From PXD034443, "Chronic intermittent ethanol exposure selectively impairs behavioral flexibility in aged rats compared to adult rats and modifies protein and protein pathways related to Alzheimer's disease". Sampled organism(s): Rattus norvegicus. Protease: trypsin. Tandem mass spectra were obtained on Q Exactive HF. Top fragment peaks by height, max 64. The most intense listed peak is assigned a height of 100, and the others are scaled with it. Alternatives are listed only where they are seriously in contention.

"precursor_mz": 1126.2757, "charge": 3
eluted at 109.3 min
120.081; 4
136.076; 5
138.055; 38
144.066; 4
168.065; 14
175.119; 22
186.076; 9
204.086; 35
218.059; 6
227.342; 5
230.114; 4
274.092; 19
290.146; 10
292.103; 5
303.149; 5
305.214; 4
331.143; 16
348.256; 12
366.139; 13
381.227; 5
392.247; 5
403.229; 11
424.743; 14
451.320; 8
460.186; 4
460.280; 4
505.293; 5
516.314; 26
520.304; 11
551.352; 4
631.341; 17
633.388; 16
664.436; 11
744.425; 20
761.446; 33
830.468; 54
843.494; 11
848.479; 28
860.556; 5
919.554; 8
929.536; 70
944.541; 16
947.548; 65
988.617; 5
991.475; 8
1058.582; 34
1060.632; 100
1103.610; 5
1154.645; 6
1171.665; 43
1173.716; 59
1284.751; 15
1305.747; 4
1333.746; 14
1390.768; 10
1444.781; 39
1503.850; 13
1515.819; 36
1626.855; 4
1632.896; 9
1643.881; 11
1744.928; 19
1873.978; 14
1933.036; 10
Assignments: 175.119 y1; 290.146 y2; 403.229 y3; 516.314 y4; 631.341 y5; 744.425 y6; 843.494 y7; 944.541 y8; 1058.582 y9; 1171.665 y10; 1284.751 y11; 1444.781 y12; 1515.819 y13; 1643.881 y14; 1744.928 y15; 1873.978 y16; 392.247 b1; 520.304 b2; 633.388 b3; 761.446 b4; 848.479 b5; 947.548 b6; 1060.632 b7; 1173.716 b8; 1333.746 b9; 1390.768 b10; 1503.850 b11; 1632.896 b12; 1933.036 b15; 1154.645 y10-NH3; 1626.855 y14-NH3; 830.468 b5-H2O; 929.536 b6-H2O; 919.554 a6; 1305.747 a9; 218.059 int. C[Carbamidomethyl]G; 230.114 int. TQ; 331.143 int. LC[Carbamidomethyl]G; 460.186 int. C[Carbamidomethyl]GIE; 305.214 intact tag
Putative IDs:
- [TMTpro]-SQLQSVLLC[Carbamidomethyl]GIETQAC[Carbamidomethyl]ILNTVLDLLDR, 0.99
PTMs: a TMTpro tag on the N-terminus, carbamidomethylation on C9 and carbamidomethylation on C16 | Elemental formula: C139[13C]7H251N37[15N]2O47S2 | Error: -0.4 ppm | Bonds covered: 26 of 26 | Source protein: Isochorismatase domain containing 2A (Isoc2a, A0A8I6GL72) | Protein positions: 99-125 | Species: Rattus norvegicus | Neutral mass: 3375.805 Da | Residues whose order the peaks leave open: none